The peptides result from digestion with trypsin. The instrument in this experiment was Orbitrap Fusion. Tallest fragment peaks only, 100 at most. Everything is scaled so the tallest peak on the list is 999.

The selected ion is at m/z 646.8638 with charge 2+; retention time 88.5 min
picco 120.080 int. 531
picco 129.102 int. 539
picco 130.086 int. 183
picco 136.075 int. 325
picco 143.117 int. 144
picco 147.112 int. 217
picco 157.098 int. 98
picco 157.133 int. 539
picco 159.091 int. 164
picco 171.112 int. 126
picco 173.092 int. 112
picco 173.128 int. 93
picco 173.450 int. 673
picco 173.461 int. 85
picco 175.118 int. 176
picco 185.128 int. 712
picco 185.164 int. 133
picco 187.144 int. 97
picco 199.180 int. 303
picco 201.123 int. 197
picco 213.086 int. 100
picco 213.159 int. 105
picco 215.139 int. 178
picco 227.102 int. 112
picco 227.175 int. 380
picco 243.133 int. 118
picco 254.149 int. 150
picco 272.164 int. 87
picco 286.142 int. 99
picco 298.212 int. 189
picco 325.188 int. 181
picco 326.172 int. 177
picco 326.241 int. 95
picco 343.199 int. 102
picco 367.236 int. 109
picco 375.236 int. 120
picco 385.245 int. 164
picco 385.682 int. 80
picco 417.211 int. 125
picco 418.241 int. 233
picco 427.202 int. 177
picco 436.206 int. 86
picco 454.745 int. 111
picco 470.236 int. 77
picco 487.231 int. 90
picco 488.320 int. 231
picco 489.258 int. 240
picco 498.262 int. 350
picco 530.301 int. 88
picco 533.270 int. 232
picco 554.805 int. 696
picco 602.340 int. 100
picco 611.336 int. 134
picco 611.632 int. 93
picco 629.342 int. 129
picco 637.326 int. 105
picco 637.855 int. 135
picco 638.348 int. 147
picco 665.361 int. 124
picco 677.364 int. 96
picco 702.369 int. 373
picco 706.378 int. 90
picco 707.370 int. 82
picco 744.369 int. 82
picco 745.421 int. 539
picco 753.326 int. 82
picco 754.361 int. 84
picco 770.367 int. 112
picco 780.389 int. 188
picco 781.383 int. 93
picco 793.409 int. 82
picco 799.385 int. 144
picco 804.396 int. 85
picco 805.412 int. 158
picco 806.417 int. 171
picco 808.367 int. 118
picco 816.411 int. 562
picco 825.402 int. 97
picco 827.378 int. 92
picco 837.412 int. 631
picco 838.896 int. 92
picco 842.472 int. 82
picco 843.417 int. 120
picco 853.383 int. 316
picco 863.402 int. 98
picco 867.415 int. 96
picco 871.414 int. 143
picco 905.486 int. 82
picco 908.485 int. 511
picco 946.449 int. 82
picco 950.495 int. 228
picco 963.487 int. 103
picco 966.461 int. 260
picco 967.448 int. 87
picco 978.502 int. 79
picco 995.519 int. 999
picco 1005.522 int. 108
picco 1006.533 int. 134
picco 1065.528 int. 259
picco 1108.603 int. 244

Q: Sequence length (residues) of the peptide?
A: 11 residues.

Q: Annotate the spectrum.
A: 147.112: y1 +K | 418.241: y3 +RD | 533.270: y4 +D | 745.421: y6 +VI | 908.485: y7 +Y | 454.745: y7++ | 995.519: y8 +S | 498.262: y8++ | 1108.603: y9 +L | 554.805: y9++ | 185.128: b2 +AL | 298.212: b3 +L | 385.245: b4 +S | 129.102: y1-H2O | 130.086: y1-NH3 | 978.502: y8-NH3 | 489.258: y8-H2O++ | 602.340: y10-H2O++ | 367.236: b4-H2O | 530.301: b5-H2O | 157.133: a2 | 637.855: precursor-H2O++ | 638.348: precursor-NH3++ | 136.075: Y immonium

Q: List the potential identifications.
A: ALLSYVIDRDK
Conf.: 99%

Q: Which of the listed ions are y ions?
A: y1, y3, y4, y6, y7, y8 and y9.